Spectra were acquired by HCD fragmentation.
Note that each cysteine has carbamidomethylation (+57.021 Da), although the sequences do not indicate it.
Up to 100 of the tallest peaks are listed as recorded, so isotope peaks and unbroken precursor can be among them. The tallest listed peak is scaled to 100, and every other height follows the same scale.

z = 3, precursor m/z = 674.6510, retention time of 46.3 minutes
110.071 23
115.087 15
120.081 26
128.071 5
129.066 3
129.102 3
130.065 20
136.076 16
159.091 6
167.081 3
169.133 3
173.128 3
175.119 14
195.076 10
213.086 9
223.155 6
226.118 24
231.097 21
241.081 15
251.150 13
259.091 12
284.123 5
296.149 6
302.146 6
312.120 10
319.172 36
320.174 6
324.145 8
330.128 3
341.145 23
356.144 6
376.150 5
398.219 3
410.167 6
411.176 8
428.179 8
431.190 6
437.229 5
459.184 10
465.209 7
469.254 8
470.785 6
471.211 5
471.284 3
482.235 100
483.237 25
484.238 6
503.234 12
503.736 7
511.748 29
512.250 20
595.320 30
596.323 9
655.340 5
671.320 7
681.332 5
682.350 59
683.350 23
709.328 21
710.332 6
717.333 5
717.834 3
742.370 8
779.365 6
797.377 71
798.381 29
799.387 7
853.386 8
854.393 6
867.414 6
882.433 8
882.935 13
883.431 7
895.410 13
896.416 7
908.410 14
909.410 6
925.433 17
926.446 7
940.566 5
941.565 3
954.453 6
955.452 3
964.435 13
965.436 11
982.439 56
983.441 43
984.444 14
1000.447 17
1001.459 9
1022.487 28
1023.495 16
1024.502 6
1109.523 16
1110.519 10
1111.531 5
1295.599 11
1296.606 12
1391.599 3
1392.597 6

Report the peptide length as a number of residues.
17 residues.

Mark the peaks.
y(1) = 175.12 | y(3) = 319.17 | y(4) = 482.24 | y(5) = 595.32 | y(6) = 682.35 | y(7) = 797.38 | y(8) = 925.43 | y(9) = 1022.49 | y(9)²⁺ = 511.75 | y(10) = 1109.52 | y(11) = 1295.60 | y(15)²⁺ = 882.43 | b(2) = 259.09 | b(3) = 330.13 | b(8) = 1000.45 | y(3)-NH3 = 302.15 | y(4)-NH3 = 465.21 | y(7)-H2O = 779.37 | y(8)-NH3 = 908.41 | y(9)-NH3²⁺ = 503.23 | b(2)-H2O = 241.08 | b(3)-H2O = 312.12 | b(4)-H2O = 459.18 | b(6)-H2O = 709.33 | b(7)-H2O = 895.41 | b(8)-H2O = 982.44 | a(2) = 231.10 | int(LH-CO) = 223.16 | int(PQ) = 226.12 | int(LH) = 251.15 | int(HW-CO) = 296.15 | int(HW) = 324.15 | int(PQD) = 341.15 | int(FLH) = 398.22 | int(HWS) = 411.18 | int(SPQD) = 428.18 | int(LHW) = 437.23 | int(AFLH) = 469.25 | immonium H = 110.07 | immonium F = 120.08 | immonium Y = 136.08 | immonium W = 159.09 | y(3) 13C = 320.17 | y(4) 13C = 483.24 | y(4) 13C2 = 484.24 | y(9)-NH3²⁺ 13C = 503.74 | y(9)²⁺ 13C = 512.25 | y(5) 13C = 596.32 | y(6) 13C = 683.35 | b(6)-H2O 13C = 710.33 | y(7) 13C = 798.38 | y(7) 13C2 = 799.39 | y(15)²⁺ 13C = 882.94 | y(15)²⁺ 13C2 = 883.43 | b(7)-H2O 13C = 896.42 | y(8)-NH3 13C = 909.41 | b(8)-H2O 13C = 983.44 | b(8)-H2O 13C2 = 984.44 | b(8) 13C = 1001.46 | y(9) 13C = 1023.50 | y(9) 13C2 = 1024.50 | y(10) 13C = 1110.52 | y(10) 13C2 = 1111.53 | y(11) 13C = 1296.61

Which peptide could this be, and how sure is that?
1. EEAFLHWSPQDSLYGSR - 0.99